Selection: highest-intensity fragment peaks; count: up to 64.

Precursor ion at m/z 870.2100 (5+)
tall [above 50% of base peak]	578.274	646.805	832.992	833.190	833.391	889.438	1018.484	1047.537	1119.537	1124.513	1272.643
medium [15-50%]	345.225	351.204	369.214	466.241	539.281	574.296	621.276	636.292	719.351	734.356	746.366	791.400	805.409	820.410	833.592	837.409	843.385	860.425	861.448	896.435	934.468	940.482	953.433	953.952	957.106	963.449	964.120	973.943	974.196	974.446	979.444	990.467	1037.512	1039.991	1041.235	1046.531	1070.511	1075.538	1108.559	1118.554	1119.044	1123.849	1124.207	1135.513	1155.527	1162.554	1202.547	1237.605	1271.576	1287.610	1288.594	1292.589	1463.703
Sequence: SVPGITSTPHPMDHPSAFYSPPHNGLLTDHHESLDNDVAR picked at isotope +1 (confidence 0.65); else SVPGITSTPHPMDHPSAFYSPPHN[Deamidated]GLLTDHHESLDNDVAR (confidence 0.25)
Deamidation and a 13C precursor both add about 1 Da.
From protein: PALM2-AKAP2 fusion protein (PALM2AKAP2, Q9Y2D5) | Position in protein: 243-282
Peak identities for the leading candidate:
y3 345.225
int. PGIT 369.214
y5 574.296
y10++ 578.274
y11++ 646.805
y20+++ 746.366
y8 889.438
y16++ 896.435
y9 1018.484
y19++ 1070.511
y20++ 1119.044
y20++ iso1 1119.537
y30+++ 1123.849
y21++ 1162.554
y11 1292.589

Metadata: In terms of species, the sample is from Homo sapiens. Recorded for this sample: strain: OVISE; material: cultured cells; genotype: ARID1A mutant with tet-inducible wild-type ARID1A; treatment: doxycycline (ARID1A induction); dose: 1 µg/ml; time: 96 h; medium: RPMI 1640 with 10% fetal calf serum. Proteolysis: trypsin. Fragmentation by HCD.